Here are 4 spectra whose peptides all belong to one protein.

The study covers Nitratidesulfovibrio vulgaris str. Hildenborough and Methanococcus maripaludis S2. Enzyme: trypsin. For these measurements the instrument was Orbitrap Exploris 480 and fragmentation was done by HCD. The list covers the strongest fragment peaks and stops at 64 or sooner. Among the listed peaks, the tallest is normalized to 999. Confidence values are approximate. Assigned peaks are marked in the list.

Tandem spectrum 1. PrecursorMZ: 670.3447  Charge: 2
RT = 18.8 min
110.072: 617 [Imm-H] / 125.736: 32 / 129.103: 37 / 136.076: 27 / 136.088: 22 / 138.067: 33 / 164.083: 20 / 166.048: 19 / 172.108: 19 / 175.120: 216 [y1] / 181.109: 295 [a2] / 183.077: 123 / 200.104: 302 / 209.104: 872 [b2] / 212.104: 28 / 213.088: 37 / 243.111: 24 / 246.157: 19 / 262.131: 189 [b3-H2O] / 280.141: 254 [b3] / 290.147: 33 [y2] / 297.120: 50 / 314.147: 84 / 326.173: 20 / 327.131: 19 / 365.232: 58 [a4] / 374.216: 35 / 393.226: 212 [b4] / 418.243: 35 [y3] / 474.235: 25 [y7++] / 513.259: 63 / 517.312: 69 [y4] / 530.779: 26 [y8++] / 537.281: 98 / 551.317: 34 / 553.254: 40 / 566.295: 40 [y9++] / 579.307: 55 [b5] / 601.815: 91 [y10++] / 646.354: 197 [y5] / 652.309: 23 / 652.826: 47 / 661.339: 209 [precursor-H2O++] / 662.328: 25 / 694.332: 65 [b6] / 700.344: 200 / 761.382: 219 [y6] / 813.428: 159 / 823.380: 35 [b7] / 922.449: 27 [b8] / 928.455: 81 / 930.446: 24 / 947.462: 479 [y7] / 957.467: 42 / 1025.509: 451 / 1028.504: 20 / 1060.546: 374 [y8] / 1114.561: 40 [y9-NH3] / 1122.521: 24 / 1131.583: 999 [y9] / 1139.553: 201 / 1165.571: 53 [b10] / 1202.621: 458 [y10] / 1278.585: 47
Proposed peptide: HAALWDEVKDR (confident)

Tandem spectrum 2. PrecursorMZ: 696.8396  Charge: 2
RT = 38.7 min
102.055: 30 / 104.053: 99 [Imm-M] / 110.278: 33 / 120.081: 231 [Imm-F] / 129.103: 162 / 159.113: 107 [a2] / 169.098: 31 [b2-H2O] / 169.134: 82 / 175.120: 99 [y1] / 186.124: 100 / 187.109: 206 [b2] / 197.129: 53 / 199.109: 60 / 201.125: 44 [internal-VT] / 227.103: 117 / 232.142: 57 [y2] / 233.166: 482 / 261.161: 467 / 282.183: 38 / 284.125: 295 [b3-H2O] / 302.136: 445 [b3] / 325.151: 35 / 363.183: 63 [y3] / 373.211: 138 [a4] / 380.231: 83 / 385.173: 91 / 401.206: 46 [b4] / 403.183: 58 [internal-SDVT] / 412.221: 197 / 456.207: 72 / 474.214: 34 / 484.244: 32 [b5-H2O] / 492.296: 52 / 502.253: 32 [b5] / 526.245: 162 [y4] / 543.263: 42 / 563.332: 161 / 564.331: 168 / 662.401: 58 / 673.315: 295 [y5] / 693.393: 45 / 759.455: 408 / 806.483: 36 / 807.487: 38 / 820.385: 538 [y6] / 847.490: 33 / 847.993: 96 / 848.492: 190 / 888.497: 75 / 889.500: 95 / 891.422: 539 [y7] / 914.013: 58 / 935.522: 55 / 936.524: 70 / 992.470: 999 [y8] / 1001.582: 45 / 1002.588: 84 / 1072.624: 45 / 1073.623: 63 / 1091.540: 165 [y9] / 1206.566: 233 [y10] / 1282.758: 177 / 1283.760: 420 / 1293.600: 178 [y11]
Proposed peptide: VSDVTAFFYMGR (confident)
Likely co-fragmented peptide: LFMPEGKPLALEPVAFAVR (3+), giving b2 (261.161), y4 (492.296), y5 (563.332), y6 (662.401), y7 (759.455), y8 (888.497), y9 (1001.582), y10 (1072.624), y12 (1282.758)

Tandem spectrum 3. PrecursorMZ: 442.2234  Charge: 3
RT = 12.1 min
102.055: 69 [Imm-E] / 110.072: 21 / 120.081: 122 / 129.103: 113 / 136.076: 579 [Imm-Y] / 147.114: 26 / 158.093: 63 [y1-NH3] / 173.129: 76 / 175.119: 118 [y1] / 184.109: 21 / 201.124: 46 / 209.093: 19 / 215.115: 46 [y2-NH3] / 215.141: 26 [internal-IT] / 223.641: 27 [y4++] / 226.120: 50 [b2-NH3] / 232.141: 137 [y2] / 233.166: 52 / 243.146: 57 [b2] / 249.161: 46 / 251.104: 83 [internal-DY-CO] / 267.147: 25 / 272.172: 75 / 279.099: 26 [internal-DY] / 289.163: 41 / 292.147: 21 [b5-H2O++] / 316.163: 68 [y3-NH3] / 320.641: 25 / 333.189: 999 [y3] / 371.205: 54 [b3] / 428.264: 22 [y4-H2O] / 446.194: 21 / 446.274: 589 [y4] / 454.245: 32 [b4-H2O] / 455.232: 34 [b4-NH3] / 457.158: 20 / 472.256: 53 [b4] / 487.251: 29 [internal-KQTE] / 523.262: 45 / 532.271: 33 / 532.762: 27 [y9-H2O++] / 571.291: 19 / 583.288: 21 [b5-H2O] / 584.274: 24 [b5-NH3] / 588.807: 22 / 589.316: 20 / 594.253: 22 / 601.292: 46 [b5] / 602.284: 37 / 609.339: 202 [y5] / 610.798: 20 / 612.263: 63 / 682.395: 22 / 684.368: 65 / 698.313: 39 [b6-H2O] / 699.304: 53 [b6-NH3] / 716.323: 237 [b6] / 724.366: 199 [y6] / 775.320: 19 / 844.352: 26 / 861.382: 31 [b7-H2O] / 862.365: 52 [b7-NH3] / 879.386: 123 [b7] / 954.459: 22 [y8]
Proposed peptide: NKQTEDYITGR (confident)

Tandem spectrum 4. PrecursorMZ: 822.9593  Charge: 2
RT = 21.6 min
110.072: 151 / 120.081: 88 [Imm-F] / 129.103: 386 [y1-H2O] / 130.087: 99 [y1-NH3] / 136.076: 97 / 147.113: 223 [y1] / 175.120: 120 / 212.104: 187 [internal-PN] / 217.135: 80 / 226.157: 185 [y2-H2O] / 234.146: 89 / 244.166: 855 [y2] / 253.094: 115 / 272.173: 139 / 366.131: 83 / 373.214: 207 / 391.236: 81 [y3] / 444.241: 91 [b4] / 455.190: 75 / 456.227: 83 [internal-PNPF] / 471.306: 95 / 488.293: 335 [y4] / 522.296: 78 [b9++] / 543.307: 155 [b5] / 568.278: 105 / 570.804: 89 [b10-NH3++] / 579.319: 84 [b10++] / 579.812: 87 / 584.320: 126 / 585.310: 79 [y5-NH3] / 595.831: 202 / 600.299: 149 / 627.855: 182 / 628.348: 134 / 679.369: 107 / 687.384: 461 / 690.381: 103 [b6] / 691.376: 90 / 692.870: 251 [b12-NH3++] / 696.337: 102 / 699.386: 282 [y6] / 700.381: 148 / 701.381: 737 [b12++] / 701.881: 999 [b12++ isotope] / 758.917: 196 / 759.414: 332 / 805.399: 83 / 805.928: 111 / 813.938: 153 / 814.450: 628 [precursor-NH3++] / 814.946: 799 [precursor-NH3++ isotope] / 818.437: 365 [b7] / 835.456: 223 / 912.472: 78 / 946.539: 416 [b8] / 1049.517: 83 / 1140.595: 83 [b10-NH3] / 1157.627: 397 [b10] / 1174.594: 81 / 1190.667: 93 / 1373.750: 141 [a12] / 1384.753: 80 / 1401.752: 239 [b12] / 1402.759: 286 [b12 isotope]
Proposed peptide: RVGMVFQKPNPFPK (confident)

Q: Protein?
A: Phosphate import ATP-binding protein PstB (pstB, Q72D46, Nitratidesulfovibrio vulgaris).

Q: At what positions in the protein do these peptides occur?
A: RVGMVFQKPNPFPK (90-103), HAALWDEVKDR (134-144), VSDVTAFFYMGR (216-227), NKQTEDYITGR (243-253).

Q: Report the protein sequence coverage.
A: Out of 255 residues, 48; that is 19%.